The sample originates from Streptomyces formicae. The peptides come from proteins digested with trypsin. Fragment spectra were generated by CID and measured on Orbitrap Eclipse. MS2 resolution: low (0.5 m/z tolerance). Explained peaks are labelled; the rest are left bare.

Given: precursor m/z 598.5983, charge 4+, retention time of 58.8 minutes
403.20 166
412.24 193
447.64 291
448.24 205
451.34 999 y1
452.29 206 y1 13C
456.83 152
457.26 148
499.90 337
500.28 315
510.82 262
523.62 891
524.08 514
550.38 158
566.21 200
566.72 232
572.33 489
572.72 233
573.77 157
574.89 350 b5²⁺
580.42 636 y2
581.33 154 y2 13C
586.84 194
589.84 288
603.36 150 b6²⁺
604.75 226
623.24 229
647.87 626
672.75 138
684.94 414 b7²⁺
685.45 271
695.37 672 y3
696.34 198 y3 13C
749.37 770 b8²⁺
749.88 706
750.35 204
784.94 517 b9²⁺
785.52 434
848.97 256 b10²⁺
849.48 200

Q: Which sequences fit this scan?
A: (+304.21)-K(+304.21)AIVQGYEAQDEK(+304.21)
Conf.: almost certain